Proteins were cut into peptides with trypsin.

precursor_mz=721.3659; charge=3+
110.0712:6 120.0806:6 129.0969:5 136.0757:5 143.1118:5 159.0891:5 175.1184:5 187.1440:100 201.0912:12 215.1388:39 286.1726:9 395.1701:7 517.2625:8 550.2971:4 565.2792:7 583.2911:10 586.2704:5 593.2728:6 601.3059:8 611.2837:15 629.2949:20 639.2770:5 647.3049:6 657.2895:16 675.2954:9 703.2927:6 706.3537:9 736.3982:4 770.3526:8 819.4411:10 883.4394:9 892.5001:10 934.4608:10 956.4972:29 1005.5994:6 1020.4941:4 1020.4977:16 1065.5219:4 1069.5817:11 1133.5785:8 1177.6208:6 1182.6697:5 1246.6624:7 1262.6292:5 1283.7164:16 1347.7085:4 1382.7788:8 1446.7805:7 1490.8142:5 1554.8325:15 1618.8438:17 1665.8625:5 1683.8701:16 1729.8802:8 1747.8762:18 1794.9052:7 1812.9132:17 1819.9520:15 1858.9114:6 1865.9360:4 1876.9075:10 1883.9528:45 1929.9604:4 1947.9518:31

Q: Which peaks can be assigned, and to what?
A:
175.1184	y1 +R
770.3526	y6
883.4394	y7 +L
1020.4977	y8 +H
1133.5785	y9 +L
1246.6624	y10 +L
1347.7085	y11 +T
1446.7805	y12 +V
1618.8438	y14 +GD
1747.8762	y15 +E
1876.9075	y16 +E
1947.9518	y17 +A
215.1388	b2 +TL
286.1726	b3 +A
706.3537	y6-CH4SO
819.4411	y7-CH4SO
956.4972	y8-CH4SO
1069.5817	y9-CH4SO
1182.6697	y10-CH4SO
1283.7164	y11-CH4SO
1382.7788	y12-CH4SO
1554.8325	y14-CH4SO
1683.8701	y15-CH4SO
1729.8802	y15-H2O
1812.9132	y16-CH4SO
1858.9114	y16-H2O
1883.9528	y17-CH4SO
1929.9604	y17-H2O
187.1440	a2
110.0712	H immonium

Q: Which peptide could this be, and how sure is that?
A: TLAEEGDVTLLHLTM[Oxidation]LSM[Oxidation]R
Match probability: 99%